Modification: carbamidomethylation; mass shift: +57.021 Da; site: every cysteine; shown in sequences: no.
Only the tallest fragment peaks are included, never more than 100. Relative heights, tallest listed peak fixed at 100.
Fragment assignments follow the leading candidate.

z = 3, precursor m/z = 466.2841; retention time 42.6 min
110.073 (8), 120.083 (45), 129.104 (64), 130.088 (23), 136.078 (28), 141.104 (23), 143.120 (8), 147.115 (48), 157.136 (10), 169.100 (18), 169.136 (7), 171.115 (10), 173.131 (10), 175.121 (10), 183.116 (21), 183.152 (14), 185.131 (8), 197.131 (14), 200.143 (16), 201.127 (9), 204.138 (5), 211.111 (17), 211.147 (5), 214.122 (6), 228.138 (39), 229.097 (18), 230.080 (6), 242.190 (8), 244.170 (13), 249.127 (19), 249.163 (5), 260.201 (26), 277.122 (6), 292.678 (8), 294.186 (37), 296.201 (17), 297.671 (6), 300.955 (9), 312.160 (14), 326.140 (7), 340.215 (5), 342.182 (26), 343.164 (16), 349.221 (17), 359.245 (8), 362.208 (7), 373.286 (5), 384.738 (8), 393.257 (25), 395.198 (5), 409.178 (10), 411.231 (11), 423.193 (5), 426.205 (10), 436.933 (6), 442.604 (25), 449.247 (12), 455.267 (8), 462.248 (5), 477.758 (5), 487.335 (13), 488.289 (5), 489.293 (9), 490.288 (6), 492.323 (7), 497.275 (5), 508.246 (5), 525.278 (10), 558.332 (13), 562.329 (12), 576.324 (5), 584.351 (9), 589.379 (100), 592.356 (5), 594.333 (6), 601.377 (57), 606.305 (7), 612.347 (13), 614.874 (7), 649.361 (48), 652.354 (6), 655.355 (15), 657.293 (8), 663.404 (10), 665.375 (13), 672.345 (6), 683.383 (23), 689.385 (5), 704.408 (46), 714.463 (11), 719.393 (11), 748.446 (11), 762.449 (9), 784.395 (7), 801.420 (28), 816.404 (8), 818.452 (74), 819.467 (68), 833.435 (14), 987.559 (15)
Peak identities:
147.115  y1
260.201  y2
373.286  y3
487.335  y4
244.170  y4++
601.377  y5
714.463  y6
987.559  y9
558.332  y10++
614.874  y11++
663.404  y12++
442.604  y12+++
169.100  b2
683.383  b7
129.104  y1-H2O
130.088  y1-NH3
242.190  y2-H2O
584.351  y5-NH3
292.678  y5-NH3++
349.221  y6-NH3++
393.257  b4-NH3
197.131  b4-NH3++
665.375  b7-H2O
141.104  a2
342.182  internal INN
455.267  internal INNI
612.347  internal PLKDAS
Interpretation: APLKDASINNIIK
Assignment confidence: 95%
Modifications: none; Matched intensity: 33%; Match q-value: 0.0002; Source protein: TetR/AcrR family transcriptional regulator (CKN69_01205, A0A2R7ZYF6); Location: 28-40; Taxon: Carnobacterium divergens; Measured neutral mass: 1395.830 Da
Apparently also in the isolation window: INDPVVFK (2+), giving b2 228.138, y2 294.186, b3 343.164, y4 492.323, y5 589.379, y6 704.408, y7 818.452

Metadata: Peptides were produced with trypsin as the protease. The spectra come from Q Exactive HF-X, and fragmentation was by HCD.